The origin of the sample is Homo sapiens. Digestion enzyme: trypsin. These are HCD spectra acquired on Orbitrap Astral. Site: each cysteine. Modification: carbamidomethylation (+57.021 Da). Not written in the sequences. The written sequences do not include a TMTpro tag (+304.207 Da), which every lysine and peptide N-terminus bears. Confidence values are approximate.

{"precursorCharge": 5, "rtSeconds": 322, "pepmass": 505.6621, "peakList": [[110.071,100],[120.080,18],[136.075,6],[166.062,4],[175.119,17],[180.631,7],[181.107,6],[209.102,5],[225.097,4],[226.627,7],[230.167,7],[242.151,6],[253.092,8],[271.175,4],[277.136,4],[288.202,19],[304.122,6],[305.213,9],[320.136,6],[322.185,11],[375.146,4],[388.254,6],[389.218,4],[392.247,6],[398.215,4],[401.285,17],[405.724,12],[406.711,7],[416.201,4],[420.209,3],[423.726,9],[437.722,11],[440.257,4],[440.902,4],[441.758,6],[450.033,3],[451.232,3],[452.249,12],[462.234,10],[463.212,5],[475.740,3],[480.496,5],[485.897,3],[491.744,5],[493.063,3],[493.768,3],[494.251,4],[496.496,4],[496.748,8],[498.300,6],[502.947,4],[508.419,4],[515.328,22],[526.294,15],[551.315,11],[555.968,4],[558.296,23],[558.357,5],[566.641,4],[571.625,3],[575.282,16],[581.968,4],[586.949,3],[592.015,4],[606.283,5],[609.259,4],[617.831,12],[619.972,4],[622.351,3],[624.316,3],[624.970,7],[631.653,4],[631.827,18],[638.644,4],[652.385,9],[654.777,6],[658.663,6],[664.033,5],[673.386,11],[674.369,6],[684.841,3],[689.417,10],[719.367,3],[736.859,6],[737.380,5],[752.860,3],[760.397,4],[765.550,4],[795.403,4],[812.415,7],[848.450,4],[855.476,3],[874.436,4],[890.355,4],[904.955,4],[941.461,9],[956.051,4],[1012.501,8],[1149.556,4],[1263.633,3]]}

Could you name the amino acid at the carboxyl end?
Arginine [R].

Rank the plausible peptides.
M[+15.9949]VADHLQFLHAECHNIIR
Match probability: 99%

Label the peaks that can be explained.
110.071 imm H; 120.080 imm F; 175.119 y1+; 181.107 internal HA-CO; 209.102 internal HA; 225.097 internal DH-CO; 253.092 internal DH; 271.175 y2-NH3+; 288.202 y2+; 305.213 intact tag; 322.185 internal LHA; 389.218 internal LQF; 398.215 internal FLH; 401.285 y3+; 406.711 y6++; 437.722 b5++; 452.249 b1+; 498.300 y4-NH3+; 515.328 y4+; 551.315 b2+; 558.296 b7++; 558.357 b3-CH4SO+; 571.625 b12+++; 575.282 y9++; 622.351 b3+; 624.970 b13+++; 631.827 b8++; 652.385 y5+; 658.663 y16+++; 673.386 b4-CH4SO+; 719.367 b4-H2O+; 737.380 b4+; 812.415 y6+; 874.436 b5+; 941.461 y7+; 1012.501 y8+; 1149.556 y9+

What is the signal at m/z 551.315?
m/z 551.315 is identified as b2+, representing the first 2 residues (MV), charge 1+.

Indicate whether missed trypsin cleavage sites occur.
None.

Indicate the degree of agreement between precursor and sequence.
The calculated value is m/z 505.6633, and the resulting error is -2.3 ppm.

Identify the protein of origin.
Cullin-2 (CUL2, Q13617), residues 270 to 287.